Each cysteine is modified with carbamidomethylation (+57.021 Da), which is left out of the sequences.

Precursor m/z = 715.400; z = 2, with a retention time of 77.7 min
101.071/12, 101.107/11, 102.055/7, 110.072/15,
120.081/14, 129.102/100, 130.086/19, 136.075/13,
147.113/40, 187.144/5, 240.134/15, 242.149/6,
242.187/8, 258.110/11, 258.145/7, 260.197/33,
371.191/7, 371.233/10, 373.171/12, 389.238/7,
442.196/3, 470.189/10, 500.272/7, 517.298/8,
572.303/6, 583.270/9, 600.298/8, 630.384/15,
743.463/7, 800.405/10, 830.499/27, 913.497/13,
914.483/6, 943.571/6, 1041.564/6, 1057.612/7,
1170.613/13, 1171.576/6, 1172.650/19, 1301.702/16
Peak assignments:
- 147.11: y1
- 260.20: y2
- 389.24: y3
- 517.30: y4
- 630.38: y5
- 743.46: y6
- 830.50: y7
- 943.57: y8
- 1057.61: y9
- 1172.65: y10
- 1301.70: y11
- 258.15: b2
- 373.17: b3
- 600.30: b5
- 800.41: b7
- 913.50: b8
- 1041.56: b9
- 1170.61: b10
- 129.10: y1-H2O
- 130.09: y1-NH3
- 242.19: y2-H2O
- 371.23: y3-H2O
- 500.27: y4-NH3
- 240.13: b2-H2O
- 470.19: b4-NH3
- 583.27: b5-NH3
- 101.11: a1
- 572.30: a5
- 242.15: int. LQ
- 258.11: int. QE
- 371.19: int. LQE
- 101.07: immonium Q
- 102.06: immonium E
First choice: KEDNLSLLQELK - near certain
Formula: C62H108N16O22 | Theoretical neutral mass: 1428.7824 Da | Matched intensity: 89% | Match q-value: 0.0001 | Protein match: Orotidine 5'-phosphate decarboxylase (pyrF, P56155) | Location: 12-23 | Measured neutral mass: 1428.785 Da | Order not shown by the fragments: none

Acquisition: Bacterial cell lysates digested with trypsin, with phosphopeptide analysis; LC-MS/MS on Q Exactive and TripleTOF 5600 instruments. Sample conditions: organism: Helicobacter pylori. The proteins had been digested by trypsin.